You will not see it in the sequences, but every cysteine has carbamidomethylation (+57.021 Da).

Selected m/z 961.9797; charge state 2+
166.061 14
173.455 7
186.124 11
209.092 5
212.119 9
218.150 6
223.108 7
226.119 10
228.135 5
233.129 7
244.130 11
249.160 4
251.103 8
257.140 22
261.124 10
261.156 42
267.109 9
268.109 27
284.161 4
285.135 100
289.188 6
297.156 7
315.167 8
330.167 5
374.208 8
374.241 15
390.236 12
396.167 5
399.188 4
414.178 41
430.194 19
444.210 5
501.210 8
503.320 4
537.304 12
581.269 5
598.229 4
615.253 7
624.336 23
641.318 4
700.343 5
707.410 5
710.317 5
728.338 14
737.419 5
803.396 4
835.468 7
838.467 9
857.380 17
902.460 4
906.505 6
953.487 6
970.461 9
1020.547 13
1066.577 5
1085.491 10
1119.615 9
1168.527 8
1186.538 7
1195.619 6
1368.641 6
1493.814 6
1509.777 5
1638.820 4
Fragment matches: 261.156 [y2], 374.241 [y3], 537.304 [y4], 624.336 [y5], 737.419 [y6], 838.467 [y7], 953.487 [y8], 1066.577 [y9], 1195.619 [y10], 1509.777 [y13], 1638.820 [y14], 285.135 [b2], 414.178 [b3], 501.210 [b4], 615.253 [b5], 728.338 [b6], 857.380 [b7], 970.461 [b8], 1085.491 [b9], 1186.538 [b10], 244.130 [y2-NH3], 396.167 [b3-H2O], 598.229 [b5-NH3], 1168.527 [b10-H2O], 1368.641 [b12-H2O], 257.140 [a2], 700.343 [a6], 223.108 [internal-SY-CO], 228.135 [internal-NL], 251.103 [internal-SY], 267.109 [internal-HE], 330.167 [internal-LDT], 444.210 [internal-ESNL]
Interpretation: FHESNLELDTISYINK, 99%
Mods: none; Formula: C86H131N21O29; Matched intensity: 64%; Bond coverage: 13 of 15; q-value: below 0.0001; Organism: Fusobacterium nucleatum
Likely co-fragmented peptide: GKEDPYLVNAGAGFITAAK [z=2] - 186.124 [b2], 218.150 [y2], 289.188 [y3], 315.167 [b3], 390.236 [y4], 430.194 [b4], 503.320 [y5], 707.410 [y7], 803.396 [b7], 835.468 [y9], 902.460 [b8], 906.505 [y10], 1020.547 [y11], 1119.615 [y12]

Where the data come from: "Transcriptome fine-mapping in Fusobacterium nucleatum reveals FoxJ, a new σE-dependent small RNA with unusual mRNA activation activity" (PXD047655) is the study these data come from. The sample is from Fusobacterium nucleatum subsp. nucleatum ATCC 23726. Sample details: strain: ATCC 23726; material: cells; genome: NZ_CP028109.1. The peptides result from digestion with trypsin. Measured on Orbitrap Fusion (HCD).